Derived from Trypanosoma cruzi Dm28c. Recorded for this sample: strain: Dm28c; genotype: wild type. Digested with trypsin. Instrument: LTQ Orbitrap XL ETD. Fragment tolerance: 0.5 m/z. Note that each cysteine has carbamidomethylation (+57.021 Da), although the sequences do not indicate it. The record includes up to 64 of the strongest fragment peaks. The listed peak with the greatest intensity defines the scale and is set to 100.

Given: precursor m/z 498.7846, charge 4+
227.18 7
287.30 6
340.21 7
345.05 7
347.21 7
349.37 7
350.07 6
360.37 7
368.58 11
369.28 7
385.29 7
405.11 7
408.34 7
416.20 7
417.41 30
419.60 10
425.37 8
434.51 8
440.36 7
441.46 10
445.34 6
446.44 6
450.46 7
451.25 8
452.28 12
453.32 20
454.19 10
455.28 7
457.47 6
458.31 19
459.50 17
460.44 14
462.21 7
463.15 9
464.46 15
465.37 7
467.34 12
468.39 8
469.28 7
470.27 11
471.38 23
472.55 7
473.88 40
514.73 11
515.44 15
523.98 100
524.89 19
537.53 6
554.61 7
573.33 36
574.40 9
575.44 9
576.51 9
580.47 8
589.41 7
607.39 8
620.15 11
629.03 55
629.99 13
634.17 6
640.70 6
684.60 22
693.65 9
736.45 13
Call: HKVLEEPLPTFKPEISK
Est. probability: 90%
Mods: none
Chemical formula: C93H150N22O26
Precursor mass error: +0.1 ppm
Bonds covered: 6 of 16
Protein: Uncharacterized protein (TCDM_00274, V5C216)
Organism: Trypanosoma cruzi
Residues whose order the peaks leave open: H1-K2, V3-E5, P9-K12, P13-K17
Peak labels: y_5 = 573.33, y_9++ = 523.98, y_10++ = 580.47, y_11++ = 629.03, y_12++ = 693.65, y_15+++ = 576.51, b_5 = 607.39, b_6 = 736.45, b_7++ = 417.41, b_8++ = 473.88, y_4-H2O = 458.31, y_5 M+1 = 574.40